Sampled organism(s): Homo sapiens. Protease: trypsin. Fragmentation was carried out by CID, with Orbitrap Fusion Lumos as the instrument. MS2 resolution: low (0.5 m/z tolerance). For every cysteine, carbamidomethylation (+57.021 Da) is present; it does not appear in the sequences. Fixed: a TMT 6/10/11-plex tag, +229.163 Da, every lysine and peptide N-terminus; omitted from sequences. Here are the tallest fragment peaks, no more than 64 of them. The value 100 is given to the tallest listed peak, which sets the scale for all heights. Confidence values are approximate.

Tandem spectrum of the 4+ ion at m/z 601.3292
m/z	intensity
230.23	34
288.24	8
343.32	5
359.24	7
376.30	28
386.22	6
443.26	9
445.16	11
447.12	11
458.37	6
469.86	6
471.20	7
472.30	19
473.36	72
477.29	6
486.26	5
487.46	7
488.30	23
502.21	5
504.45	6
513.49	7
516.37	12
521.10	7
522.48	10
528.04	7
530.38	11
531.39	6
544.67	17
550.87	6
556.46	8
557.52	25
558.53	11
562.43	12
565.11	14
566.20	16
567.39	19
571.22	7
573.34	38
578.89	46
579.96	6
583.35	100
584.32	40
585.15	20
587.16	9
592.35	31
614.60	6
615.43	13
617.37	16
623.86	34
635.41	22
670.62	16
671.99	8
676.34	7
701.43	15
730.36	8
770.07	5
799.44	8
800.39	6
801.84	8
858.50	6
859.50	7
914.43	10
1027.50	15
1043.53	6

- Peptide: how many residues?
  17 residues.

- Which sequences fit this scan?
  EATAVVDQILAQEENWK
Estimated confidence: 99%

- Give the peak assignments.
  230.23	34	?
288.24	8	?
343.32	5	?
359.24	7	?
376.30	28	y1
386.22	6	?
443.26	9	?
445.16	11	?
447.12	11	?
458.37	6	?
469.86	6	?
471.20	7	?
472.30	19	?
473.36	72	?
477.29	6	?
486.26	5	?
487.46	7	?
488.30	23	?
502.21	5	?
504.45	6	?
513.49	7	?
516.37	12	?
521.10	7	?
522.48	10	b8²⁺
528.04	7	?
530.38	11	?
531.39	6	?
544.67	17	?
550.87	6	?
556.46	8	?
557.52	25	?
558.53	11	?
562.43	12	y2
565.11	14	?
566.20	16	?
567.39	19	y7²⁺
571.22	7	?
573.34	38	?
578.89	46	b9²⁺
579.96	6	?
583.35	100	?
584.32	40	?
585.15	20	?
587.16	9	?
592.35	31	?
614.60	6	?
615.43	13	?
617.37	16	?
623.86	34	y8²⁺
635.41	22	b10²⁺
670.62	16	?
671.99	8	?
676.34	7	y3
701.43	15	b5
730.36	8	?
770.07	5	?
799.44	8	b13²⁺
800.39	6	?
801.84	8	?
858.50	6	?
859.50	7	?
914.43	10	?
1027.50	15	?
1043.53	6	b8